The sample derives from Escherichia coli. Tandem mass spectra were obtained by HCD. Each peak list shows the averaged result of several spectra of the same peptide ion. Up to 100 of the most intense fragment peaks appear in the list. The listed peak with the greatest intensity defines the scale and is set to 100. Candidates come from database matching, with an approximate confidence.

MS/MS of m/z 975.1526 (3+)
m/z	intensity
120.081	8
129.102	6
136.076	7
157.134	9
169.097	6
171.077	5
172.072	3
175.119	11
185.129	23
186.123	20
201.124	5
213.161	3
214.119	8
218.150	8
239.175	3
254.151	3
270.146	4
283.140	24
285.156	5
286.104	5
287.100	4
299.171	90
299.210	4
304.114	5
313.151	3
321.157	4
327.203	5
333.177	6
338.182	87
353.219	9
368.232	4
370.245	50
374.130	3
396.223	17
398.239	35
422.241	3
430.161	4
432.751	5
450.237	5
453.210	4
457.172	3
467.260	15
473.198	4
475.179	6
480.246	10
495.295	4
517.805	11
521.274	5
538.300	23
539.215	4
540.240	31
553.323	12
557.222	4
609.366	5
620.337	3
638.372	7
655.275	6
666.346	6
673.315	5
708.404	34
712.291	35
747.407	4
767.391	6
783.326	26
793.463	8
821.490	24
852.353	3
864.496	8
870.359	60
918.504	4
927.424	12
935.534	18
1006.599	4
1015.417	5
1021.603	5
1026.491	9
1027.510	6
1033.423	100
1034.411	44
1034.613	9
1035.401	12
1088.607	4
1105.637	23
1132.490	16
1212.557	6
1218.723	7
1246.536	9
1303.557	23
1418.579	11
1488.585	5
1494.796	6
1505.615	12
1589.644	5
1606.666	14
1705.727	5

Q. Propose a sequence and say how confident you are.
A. LANVPGQLAAVAIVTSDGNVYSAGDSDYR (very strong)

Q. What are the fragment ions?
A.
ion	m/z
y1	175.119
y2	338.182
y3	453.210
y4	540.240
y5	655.275
y6	712.291
y7	783.326
y8	870.359
y9	1033.423
y10	1132.490
y11	1246.536
y12	1303.557
y13	1418.579
y14	1505.615
y15	1606.666
y16	1705.727
b2	185.129
b3	299.171
b4	398.239
b5	495.295
b8	793.463
b9	864.496
b10	935.534
b12	1105.637
b13	1218.723
y2-NH3	321.157
y8-H2O	852.353
y9-H2O	1015.417
y14-NH3	1488.585
y15-NH3	1589.644
b10-NH3	918.504
b12-NH3	1088.607
a2	157.134
a4	370.245
internal-GN	172.072
internal-NV-CO	186.123
internal-VT	201.124
internal-IV	213.161
internal-NV	214.119
internal-VPG	254.151
internal-PGQ	283.140
internal-ANV	285.156
internal-TSD-H2O	286.104
internal-DGN	287.100
internal-TSD	304.114
internal-SDGN	374.130
internal-PGQL	396.223
internal-PGQLA	467.260
internal-PGQLAA	538.300
Y immonium	136.076
y9 iso1	1034.411
y9 iso2	1035.401

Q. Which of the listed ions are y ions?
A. y1, y2, y3, y4, y5, y6, y7, y8, y9, y10, y11, y12, y13, y14, y15 and y16.

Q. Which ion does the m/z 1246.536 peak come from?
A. The peak at m/z 1246.536 comes from y11, that is, the last 11 residues (NVYSAGDSDYR), charge 1+.

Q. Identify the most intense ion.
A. m/z 1033.423 is labelled y9, which refers to the last 9 residues (YSAGDSDYR), charge 1+.